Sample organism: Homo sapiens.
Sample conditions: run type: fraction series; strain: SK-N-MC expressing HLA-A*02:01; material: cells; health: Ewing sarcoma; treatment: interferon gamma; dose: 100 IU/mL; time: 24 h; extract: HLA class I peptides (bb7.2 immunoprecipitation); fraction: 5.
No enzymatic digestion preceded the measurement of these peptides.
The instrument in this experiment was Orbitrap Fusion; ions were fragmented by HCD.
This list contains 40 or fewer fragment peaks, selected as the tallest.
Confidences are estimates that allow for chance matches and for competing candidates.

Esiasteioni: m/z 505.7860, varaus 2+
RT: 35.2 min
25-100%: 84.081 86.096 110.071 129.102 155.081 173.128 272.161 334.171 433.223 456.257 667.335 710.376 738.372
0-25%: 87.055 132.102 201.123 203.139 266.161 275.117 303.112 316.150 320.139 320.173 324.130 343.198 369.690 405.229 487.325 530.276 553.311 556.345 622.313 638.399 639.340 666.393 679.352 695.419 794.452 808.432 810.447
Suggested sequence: SLDAHKGVAL
Confidence: confident
Calculated monoisotopic mass: 1009.5556 Da | Precursor mass error: +1.8 ppm | Intensity explained: 34% | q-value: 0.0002 | Protein match: Serine/threonine-protein kinase VRK2 (VRK2, Q86Y07) | Taxon: Homo sapiens | Observed mass: 1009.557 Da
Assignments:
ion	m/z
Imm-K-NH3	84.081
Imm-L/I	86.096
Imm-H	110.071
y1	132.102
a2	173.128
b2	201.123
y2	203.139
b3	316.150
internal DAH	324.130
y5	487.325
y7	695.419
b8	808.432
y8	810.447